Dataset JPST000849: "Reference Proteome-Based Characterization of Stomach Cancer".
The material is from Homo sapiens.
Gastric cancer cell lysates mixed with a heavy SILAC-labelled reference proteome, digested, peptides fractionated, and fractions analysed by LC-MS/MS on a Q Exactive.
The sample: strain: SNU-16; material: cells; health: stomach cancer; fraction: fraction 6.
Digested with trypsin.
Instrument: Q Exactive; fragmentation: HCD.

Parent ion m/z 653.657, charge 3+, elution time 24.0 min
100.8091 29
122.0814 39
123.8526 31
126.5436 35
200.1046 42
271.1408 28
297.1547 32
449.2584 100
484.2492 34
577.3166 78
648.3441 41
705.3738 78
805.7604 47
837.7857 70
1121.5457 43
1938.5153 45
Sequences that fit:
1. GAAAAAAASGAAGGGGGGAGAGAPGGGR(+6.02): 90%
PTMs: a heavy SILAC label on R28; Chemical formula: C70[13C]6H125N31O30; Calculated monoisotopic mass: 1957.9410 Da; Cleavages seen: 7 of 27; Protein: Integrator complex subunit 3 (INTS3, Q68E01); Taxon: Homo sapiens; Neutral mass: 1957.949 Da
Assignments:
200.10,b3
271.14,b4
297.15,int. AGAP
449.26,y5
484.25,b7
577.32,y7
648.34,y8
705.37,y9